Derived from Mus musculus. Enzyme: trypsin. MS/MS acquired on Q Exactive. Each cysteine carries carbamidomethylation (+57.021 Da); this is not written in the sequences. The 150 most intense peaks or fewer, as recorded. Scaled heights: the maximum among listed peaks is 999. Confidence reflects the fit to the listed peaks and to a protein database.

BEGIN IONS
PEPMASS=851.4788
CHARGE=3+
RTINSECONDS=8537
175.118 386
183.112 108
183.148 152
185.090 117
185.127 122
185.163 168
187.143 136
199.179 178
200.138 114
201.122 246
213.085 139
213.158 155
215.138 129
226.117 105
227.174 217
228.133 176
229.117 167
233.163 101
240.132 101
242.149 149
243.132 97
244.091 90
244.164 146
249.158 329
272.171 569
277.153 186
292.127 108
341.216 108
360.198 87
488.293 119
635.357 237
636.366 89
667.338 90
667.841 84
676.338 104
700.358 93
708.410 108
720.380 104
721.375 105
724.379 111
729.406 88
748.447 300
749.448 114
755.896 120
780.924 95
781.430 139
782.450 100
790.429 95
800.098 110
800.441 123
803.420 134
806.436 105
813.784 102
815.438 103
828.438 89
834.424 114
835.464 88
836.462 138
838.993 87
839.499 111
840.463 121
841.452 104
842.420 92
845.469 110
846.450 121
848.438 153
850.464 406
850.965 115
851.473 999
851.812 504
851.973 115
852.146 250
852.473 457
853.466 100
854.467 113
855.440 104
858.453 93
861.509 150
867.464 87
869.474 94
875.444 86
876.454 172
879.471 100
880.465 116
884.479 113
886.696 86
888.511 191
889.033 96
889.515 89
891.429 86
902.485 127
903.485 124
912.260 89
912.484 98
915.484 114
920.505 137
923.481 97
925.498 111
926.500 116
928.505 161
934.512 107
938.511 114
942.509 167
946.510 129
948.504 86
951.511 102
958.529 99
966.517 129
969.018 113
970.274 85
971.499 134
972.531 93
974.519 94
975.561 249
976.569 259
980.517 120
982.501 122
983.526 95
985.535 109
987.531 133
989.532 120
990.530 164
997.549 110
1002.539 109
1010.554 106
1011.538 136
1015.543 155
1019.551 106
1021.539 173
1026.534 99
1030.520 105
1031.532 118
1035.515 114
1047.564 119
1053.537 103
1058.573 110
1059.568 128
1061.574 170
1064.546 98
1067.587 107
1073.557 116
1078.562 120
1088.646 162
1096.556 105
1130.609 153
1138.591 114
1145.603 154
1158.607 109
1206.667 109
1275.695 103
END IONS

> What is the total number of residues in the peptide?
22 amino acid residues.

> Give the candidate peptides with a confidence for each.
LYEENKVIAGFSLLNLLFKQGR
Est. probability: 99%
Lower-ranked matches: n/a

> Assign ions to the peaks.
175.118: y1, 249.158: a2, 277.153: b2, 360.198: y3, 488.293: y4, 635.357: y5, 636.366: y5 isotope, 667.338: b12-H2O²⁺, 667.841: b12-H2O²⁺ isotope, 676.338: b12²⁺, 724.379: b13-NH3²⁺, 748.447: y6, 749.448: y6 isotope, 780.924: b14-NH3²⁺, 781.430: b14-NH3²⁺ isotope, 782.450: y14²⁺, 813.784: y21³⁺, 838.993: y15²⁺, 839.499: y15²⁺ isotope, 845.469: parent-H2O³⁺, 846.450: b15²⁺, 851.473: parent³⁺, 851.812: parent³⁺ isotope, 852.146: parent³⁺ 2nd isotope, 876.454: b7, 888.511: y16²⁺, 958.529: y8-NH3, 971.499: b8-H2O, 975.561: y8, 976.569: y8 isotope, 989.532: b8, 1088.646: y9